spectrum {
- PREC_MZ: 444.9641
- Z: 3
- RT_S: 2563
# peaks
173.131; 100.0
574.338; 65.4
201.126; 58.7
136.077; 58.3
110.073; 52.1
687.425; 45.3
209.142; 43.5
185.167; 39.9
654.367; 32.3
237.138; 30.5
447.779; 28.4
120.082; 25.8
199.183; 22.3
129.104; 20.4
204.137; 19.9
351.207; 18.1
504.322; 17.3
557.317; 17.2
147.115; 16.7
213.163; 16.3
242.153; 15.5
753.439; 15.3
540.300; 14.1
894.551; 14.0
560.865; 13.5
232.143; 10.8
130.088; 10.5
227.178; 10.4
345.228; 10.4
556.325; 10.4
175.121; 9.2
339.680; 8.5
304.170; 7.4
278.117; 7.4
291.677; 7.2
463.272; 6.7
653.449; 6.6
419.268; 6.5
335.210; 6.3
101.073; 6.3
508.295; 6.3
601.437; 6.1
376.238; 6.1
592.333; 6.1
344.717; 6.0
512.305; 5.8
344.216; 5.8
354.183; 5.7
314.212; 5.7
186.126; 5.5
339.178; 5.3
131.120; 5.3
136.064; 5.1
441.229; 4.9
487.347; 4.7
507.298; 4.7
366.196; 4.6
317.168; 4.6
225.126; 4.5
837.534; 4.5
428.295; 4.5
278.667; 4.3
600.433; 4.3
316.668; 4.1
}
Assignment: VIILGPSPKPIAK
Conf.: 99%
Elemental formula: C64H113N15O15; Precursor mass error: +12.3 ppm; Backbone bonds with an ion: 7 of 12; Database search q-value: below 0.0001; Stretches of unproven order: V1-I2, P6-S7, P8-K9, P10-A12
Annotated peaks:
m/z 201.126: y2-NH3
m/z 185.167: a2
m/z 447.779: y9++
m/z 129.104: y1-H2O
m/z 504.322: y10++
m/z 147.115: y1
m/z 213.163: b2
m/z 894.551: y9
m/z 560.865: y11++
m/z 130.088: y1-NH3
m/z 653.449: y6
m/z 419.268: y8++
m/z 314.212: y3-NH3
m/z 837.534: y8
m/z 428.295: y4
Probably co-isolated: HVFGVFGK (2+), giving y2 204.137, b2 237.138, y3 351.207, b4 441.229, y5 507.298, b5 540.300, y6 654.367, y7 753.439

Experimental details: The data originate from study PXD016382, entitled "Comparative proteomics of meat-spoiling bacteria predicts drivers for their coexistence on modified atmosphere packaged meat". Experimental condition: material: bacterial cells; medium: meat simulation medium; time: exponential growth phase. Digestion was done with trypsin. Instrument = Q Exactive HF-X; fragmentation = HCD.